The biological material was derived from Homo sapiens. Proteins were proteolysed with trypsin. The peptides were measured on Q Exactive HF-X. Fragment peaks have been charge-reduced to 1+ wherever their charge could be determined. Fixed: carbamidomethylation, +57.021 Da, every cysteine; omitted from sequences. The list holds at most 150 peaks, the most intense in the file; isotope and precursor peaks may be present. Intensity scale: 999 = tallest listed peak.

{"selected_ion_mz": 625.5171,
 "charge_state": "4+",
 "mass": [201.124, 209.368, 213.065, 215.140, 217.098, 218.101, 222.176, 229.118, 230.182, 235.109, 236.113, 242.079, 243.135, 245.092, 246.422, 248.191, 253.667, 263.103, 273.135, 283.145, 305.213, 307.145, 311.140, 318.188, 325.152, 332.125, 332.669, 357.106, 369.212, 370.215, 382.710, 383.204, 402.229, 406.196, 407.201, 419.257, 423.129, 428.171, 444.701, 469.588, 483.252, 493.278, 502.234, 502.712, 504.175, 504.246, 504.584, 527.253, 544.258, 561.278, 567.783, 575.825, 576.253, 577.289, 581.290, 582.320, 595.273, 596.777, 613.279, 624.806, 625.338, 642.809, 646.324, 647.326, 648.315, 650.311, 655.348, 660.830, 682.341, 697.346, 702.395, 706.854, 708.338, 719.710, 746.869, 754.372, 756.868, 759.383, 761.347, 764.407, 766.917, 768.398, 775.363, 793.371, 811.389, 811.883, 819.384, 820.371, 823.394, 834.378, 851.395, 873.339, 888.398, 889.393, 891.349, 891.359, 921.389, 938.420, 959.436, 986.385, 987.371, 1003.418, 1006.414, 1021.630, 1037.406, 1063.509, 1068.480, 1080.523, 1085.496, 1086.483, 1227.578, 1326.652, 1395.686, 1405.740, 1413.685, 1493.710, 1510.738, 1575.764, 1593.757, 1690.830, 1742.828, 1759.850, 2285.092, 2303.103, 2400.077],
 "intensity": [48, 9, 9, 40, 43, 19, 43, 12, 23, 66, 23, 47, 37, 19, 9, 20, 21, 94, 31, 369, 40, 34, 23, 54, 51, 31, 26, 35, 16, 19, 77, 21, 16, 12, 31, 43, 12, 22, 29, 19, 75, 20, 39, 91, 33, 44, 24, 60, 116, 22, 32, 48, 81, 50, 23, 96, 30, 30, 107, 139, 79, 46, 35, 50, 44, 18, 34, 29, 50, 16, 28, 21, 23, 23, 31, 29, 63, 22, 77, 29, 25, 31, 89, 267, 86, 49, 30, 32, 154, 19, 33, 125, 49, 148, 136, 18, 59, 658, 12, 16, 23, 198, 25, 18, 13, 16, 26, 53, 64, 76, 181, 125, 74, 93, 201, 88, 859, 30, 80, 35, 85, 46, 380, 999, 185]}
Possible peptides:
* ER[+6.0201]DHS[+79.9663]PT[+79.9663]PSVFNSDEER[+6.0201]YR[+6.0201] (65%)
* ER[+6.0201]DHS[+79.9663]PTPS[+79.9663]VFNSDEER[+6.0201]YR[+6.0201] (35%)
These differ only in where the modification sits.
Protein match: Pre-mRNA 3'-end-processing factor FIP1 (FIP1L1, Q6UN15)
Location: 488-506
Assigned peaks for the leading candidate:
mz,ion
1510.74,y12
1413.69,y11
1227.58,y9
891.35,b7-H3PO4
1326.65,y10
544.26,b4
613.28,b5-H3PO4
1493.71,y12-NH3
1593.76,y13-H3PO4
382.71,y5 2+
1395.69,y11-H2O
318.19,y4 2+
1080.52,y8
504.25,y12 3+
1690.83,y14-H3PO4
307.15,b5-H3PO4 2+
407.20,b3
746.87,y12-H2O 2+
764.41,y5
504.58,y12 3+ isotope
253.67,y3 2+